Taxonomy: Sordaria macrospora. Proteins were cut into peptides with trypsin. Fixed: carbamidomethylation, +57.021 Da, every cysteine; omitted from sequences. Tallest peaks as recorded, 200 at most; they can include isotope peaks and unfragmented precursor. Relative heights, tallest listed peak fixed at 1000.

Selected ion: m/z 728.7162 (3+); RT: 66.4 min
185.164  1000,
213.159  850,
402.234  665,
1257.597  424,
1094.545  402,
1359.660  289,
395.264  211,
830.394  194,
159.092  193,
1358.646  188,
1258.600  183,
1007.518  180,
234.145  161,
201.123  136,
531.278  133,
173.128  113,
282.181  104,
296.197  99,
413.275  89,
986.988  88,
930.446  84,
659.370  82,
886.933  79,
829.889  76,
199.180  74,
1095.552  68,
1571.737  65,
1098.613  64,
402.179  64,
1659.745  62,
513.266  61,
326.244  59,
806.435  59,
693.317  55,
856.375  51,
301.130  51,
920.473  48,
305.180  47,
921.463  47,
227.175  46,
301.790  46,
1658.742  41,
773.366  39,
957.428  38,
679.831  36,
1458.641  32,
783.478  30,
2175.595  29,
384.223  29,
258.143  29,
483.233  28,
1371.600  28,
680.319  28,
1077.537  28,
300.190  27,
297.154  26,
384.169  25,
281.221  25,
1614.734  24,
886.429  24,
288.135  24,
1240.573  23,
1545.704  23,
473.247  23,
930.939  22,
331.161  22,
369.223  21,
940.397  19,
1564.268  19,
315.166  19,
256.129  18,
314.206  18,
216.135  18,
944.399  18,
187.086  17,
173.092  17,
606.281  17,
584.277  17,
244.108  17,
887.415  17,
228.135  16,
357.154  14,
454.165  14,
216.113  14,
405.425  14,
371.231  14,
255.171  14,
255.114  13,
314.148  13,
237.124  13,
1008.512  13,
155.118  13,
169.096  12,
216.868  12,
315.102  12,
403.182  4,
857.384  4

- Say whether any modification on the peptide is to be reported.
  No, none.

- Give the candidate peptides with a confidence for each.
  * VLLSIGGWTYSSNFKEPASK - 0.99

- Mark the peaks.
  159.092 (imm W) | 169.096 (PA internal) | 173.128 (LS-CO internal) | 185.164 (a2+) | 199.180 (LL-CO internal) | 201.123 (LS internal) | 213.159 (b2+) | 216.113 (GW-CO internal) | 216.135 (y2-H2O+) | 227.175 (LL internal) | 228.135 (IGG internal) | 234.145 (y2+) | 244.108 (GW internal) | 256.129 (PAS internal) | 258.143 (KE internal) | 288.135 (WT internal) | 296.197 (LLS-H2O internal) | 301.130 (GGW internal) | 305.180 (y3+) | 314.206 (LLS internal) | 315.166 (SIGG internal) | 326.244 (b3+) | 371.231 (LSIG internal) | 384.223 (y4-H2O+) | 395.264 (b4-H2O+) | 402.179 (GGWT internal) | 402.234 (y4+) | 403.182 (GGWT internal iso1) | 413.275 (b4+) | 513.266 (y5-H2O+) | 531.278 (y5+) | 659.370 (y6+) | 679.831 (y12++) | 806.435 (y7+) | 829.889 (y15++) | 886.429 (y16++) | 920.473 (y8+) | 1007.518 (y9+) | 1077.537 (y10-NH3+) | 1094.545 (y10+) | 1095.552 (y10+ iso1) | 1240.573 (y11-NH3+) | 1257.597 (y11+) | 1258.600 (y11+ iso1) | 1358.646 (y12+) | 1359.660 (y12+ iso1)

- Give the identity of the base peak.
  m/z 185.164 represents a2+, namely the first 2 residues (VL), charge 1+, minus CO.

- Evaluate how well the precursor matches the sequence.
  The expected m/z is 728.7160, making the error +0.2 ppm.

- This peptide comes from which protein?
  chitinase (SMACR_06074, A0A8S8ZG41), residues 224 to 243.